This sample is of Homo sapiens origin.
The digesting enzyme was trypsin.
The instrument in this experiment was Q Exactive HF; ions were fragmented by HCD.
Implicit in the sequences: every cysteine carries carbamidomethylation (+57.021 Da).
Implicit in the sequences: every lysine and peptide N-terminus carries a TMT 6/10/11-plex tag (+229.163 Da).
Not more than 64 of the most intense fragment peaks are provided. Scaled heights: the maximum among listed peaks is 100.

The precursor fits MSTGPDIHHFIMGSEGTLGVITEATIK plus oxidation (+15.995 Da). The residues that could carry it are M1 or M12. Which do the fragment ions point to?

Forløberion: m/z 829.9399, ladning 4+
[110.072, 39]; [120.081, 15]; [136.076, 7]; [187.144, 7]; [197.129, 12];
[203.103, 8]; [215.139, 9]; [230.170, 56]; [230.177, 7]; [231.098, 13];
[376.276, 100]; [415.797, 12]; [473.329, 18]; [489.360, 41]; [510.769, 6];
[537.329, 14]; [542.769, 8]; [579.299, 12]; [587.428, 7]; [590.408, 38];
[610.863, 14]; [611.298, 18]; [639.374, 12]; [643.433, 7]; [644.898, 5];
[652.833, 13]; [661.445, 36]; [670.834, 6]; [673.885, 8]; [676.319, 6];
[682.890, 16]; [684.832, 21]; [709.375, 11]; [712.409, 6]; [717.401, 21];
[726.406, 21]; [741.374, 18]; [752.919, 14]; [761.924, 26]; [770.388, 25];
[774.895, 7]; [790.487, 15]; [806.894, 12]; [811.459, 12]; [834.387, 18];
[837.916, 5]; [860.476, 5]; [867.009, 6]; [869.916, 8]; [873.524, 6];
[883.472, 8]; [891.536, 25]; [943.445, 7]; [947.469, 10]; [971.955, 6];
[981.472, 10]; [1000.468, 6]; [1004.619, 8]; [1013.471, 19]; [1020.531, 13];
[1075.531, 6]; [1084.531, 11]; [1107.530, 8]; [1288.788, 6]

b10^2 at 684.832, b11^2 at 741.374 and b6 at 834.387 will fit M1 but will not fit M12. Site: M1. Peptide: M(+15.99)STGPDIHHFIMGSEGTLGVITEATIK.

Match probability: 99%
Ion assignments:
y1	376.276
y2	489.360
y3	590.408
y4	661.445
y5	790.487
y6	891.536
y7	1004.619
b6	834.387
b7	947.469
b8	1084.531
b8^2	542.769
b9^2	611.298
b10^2	684.832
b11^2	741.374
b12^2	806.894
b15^2	943.445
b16^2	971.955
b19^2	1107.530
y4-H2O	643.433
y6-H2O	873.524
b6-CH4SO	770.388
b7-CH4SO	883.472
b8-CH4SO	1020.531
b14-H2O^2	869.916
b17-H2O^2	1013.471
TL-CO internal	187.144
TL-H2O internal	197.129
TE-CO internal	203.103
TL internal	215.139
TE internal	231.098
H immonium	110.072
F immonium	120.081
whole tag	230.170